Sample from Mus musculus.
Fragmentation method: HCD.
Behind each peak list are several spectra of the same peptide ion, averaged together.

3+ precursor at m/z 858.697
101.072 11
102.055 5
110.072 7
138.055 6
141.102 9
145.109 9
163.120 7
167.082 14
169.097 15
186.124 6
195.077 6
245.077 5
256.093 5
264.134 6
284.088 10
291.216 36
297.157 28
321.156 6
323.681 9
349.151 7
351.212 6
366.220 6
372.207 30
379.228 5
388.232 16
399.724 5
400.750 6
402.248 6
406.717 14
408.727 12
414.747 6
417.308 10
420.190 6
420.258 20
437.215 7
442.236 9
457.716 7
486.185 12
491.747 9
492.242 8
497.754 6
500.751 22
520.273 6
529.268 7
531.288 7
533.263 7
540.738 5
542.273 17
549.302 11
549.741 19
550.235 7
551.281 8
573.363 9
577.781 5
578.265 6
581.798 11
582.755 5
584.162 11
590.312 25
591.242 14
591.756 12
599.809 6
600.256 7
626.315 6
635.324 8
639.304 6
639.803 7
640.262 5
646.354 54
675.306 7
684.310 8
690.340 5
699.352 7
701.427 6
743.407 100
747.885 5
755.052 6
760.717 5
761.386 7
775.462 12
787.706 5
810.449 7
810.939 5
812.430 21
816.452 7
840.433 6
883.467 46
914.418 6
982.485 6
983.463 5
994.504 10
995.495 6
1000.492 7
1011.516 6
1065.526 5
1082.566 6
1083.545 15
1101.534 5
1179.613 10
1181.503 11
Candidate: [iTRAQ4plex]-K[iTRAQ4plex]SS[Phospho]QDS[Phospho]DTPAQAS[Phospho]PPEEK[iTRAQ4plex] - 0.65; alternatively [iTRAQ4plex]-K[iTRAQ4plex]S[Phospho]SQDS[Phospho]DTPAQAS[Phospho]PPEEK[iTRAQ4plex] - 0.30
Positional isomers that this scan does not fully resolve.
Source protein: Rho GTPase-activating protein 27 (Arhgap27, A2AB59) | Location: 457-474 | Protein's organism: Mus musculus
Fragment ions (top candidate):
101.072,imm. Q
102.055,imm. E
141.102,PA-CO internal
145.109,whole tag
169.097,PA internal
291.216,y1
297.157,PAQ internal
323.681,y4++
351.212,b4-H3PO4++
372.207,y5++
402.248,y2-H2O
406.717,y6-H3PO4++
408.727,b5-H3PO4++
417.308,b1
420.258,y2
442.236,y7-H3PO4++
457.716,b5++
531.288,y3-H2O
549.302,y3
549.741,b7-H3PO4++
550.235,b7-H3PO4++ isotope
573.363,b3-H3PO4
590.312,y10-H3PO4++
639.304,y10++
639.803,y10++ isotope
646.354,y4
684.310,b10-H3PO4++
743.407,y5
812.430,y6-H3PO4
816.452,b5-H3PO4
883.467,y7-H3PO4
914.418,b5
1011.516,y8-H3PO4
1082.566,y9-H3PO4
1179.613,y10-H3PO4